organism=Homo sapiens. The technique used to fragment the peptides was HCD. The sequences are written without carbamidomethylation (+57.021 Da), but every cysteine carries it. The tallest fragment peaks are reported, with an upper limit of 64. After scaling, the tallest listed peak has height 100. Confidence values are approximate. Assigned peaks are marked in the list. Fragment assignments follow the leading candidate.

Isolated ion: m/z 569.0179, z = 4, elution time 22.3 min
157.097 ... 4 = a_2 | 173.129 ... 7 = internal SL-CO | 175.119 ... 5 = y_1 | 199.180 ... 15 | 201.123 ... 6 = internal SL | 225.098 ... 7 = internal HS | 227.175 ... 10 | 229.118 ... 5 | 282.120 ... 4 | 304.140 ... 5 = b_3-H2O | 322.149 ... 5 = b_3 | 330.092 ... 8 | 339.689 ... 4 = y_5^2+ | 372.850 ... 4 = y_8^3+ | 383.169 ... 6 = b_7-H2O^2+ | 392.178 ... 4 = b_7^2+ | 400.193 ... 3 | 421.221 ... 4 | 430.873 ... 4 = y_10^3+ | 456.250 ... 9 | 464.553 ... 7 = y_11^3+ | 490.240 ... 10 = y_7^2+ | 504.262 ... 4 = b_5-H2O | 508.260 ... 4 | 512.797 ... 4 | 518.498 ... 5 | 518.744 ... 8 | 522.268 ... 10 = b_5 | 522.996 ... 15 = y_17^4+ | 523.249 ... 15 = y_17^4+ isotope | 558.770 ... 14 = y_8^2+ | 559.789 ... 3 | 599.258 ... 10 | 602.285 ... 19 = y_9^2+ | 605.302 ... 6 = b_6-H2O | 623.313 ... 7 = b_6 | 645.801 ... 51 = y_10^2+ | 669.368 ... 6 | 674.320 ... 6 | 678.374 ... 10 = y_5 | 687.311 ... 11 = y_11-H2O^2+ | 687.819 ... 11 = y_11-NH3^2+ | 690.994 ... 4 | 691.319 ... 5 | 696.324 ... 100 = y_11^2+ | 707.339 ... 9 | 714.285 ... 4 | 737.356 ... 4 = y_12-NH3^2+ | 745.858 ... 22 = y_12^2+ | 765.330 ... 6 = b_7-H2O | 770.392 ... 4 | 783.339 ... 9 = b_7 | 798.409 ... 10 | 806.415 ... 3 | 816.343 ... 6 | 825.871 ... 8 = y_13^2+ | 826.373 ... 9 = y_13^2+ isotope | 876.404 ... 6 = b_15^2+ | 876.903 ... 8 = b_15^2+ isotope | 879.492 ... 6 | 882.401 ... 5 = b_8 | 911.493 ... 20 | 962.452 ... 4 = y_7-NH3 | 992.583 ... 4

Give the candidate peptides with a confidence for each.
SPHSLTCVTSSHWDRPYSR
Assignment confidence: very strong, 99%